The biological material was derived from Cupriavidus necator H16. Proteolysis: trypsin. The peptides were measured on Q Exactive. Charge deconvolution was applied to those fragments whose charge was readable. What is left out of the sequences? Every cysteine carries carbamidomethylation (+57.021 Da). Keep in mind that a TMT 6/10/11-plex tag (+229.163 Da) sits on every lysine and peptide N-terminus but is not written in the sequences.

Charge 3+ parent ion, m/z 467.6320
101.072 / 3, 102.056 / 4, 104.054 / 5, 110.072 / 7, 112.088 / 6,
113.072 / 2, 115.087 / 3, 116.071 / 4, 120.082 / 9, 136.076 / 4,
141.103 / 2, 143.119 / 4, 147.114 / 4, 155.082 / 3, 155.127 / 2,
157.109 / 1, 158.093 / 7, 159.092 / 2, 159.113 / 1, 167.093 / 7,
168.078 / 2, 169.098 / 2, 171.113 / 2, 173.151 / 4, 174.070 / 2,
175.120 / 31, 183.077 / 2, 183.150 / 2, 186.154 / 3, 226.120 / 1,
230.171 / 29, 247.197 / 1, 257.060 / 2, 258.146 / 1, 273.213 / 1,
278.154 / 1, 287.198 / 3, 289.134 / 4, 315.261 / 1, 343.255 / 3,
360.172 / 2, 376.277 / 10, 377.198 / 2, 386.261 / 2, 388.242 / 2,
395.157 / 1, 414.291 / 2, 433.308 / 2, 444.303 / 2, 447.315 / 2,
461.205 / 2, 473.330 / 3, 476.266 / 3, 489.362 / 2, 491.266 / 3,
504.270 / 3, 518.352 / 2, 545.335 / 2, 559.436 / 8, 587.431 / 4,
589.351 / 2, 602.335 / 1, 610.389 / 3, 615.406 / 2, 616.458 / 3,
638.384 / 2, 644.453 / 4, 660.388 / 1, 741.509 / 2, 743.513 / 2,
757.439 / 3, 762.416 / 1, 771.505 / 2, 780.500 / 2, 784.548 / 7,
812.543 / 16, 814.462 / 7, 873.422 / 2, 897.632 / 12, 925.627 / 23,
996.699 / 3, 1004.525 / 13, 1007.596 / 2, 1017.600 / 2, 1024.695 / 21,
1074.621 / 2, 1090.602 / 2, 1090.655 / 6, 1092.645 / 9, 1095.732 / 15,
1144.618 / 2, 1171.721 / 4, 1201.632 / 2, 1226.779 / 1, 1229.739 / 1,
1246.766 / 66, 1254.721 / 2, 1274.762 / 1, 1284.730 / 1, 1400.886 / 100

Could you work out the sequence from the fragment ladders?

The precursor m/z of 467.6320 at charge 3+ translates to a neutral mass of 1399.874 Da.

The y ladder begins at 19.018 (water plus a proton) and is read from the C-terminus:
y1 175.120: +156.102 = R
y3 377.198: +202.078 = a gap (could be A + M, or D + S, or T + T, in either order)
y4 476.266: +99.068 = V
y5 589.351: +113.085 = L/I
y6 660.388: +71.037 = A
y7 757.439: +97.051 = P
y8 814.462: +57.023 = G
Gap between the last y ion and the whole peptide (MH+): 586.42 = K(+229.16) with the terminal +229.16

b series, N-terminal residue first, counted from a proton (1.007):
b1 587.431: +586.424 = K(+229.16) with the terminal +229.16
b2 644.453: +57.022 = G
b3 741.509: +97.056 = P
b4 812.543: +71.034 = A
b5 925.627: +113.084 = L/I
b6 1024.695: +99.068 = V
b7 1095.732: +71.037 = A
b8 1226.779: +131.047 = M
Remaining mass between the last b ion and MH+ - H2O: 156.09 = R

Peptide: KGPAIVAMR | calculated mass: 1399.874 Da. Telling L from I takes more than these masses.

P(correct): 99%
Fragment matches: 175.120 is y1, 377.198 is y3, 476.266 is y4, 589.351 is y5, 660.388 is y6, 757.439 is y7, 814.462 is y8, 587.431 is b1, 644.453 is b2, 741.509 is b3, 812.543 is b4, 925.627 is b5, 1024.695 is b6, 1095.732 is b7, 1226.779 is b8, 157.109 is y1-H2O, 158.093 is y1-NH3, 289.134 is y2-NH3, 360.172 is y3-NH3, 559.436 is a1, 616.458 is a2, 784.548 is a4, 897.632 is a5, 996.699 is a6, 1400.886 is p, 226.120 is int(GPA), 104.054 is imm M, 112.088 is imm R-NH3, 230.171 is cleaved tag